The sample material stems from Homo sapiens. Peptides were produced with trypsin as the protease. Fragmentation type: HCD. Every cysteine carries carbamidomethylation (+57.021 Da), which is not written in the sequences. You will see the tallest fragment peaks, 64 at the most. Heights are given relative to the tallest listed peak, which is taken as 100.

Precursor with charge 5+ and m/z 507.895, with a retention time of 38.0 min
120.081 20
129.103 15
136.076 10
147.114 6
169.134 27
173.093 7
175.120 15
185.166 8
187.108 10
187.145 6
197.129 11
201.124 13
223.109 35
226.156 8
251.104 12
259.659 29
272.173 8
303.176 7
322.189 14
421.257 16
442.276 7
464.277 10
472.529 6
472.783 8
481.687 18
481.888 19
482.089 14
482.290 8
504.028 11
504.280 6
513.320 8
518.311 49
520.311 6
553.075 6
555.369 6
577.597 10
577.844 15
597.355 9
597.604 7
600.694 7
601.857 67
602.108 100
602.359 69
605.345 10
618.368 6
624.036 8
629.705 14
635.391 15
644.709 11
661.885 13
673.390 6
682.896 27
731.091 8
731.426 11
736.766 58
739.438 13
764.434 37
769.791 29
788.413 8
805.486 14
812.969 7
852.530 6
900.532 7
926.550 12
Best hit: MPVGKREIFITFRVQKSPVFR, probability 99%
Chemical formula: C118H191N33O27S
Theoretical neutral mass: 2534.4308 Da
From protein: DnaJ homolog subfamily A member 3, mitochondrial (DNAJA3, Q96EY1)
Location: 320-340
Organism: Homo sapiens
Observed mass: 2534.439 Da
Residues whose order the peaks leave open: G4-I8, T11-K16
Interpreted peaks: 120.08 Imm-F, 175.12 y1, 259.66 y4^2, 303.18 y5^2, 322.19 y2, 421.26 y3, 481.69 y20^5, 481.89 y20^5 13C, 482.09 y20^5 13C2, 482.29 y20^5 13C3, 518.31 y4, 605.35 y5, 673.39 b17^3, 682.90 y11^2, 736.77 y18^3, 739.44 y12^2, 769.79 y19^3, 812.97 y13^2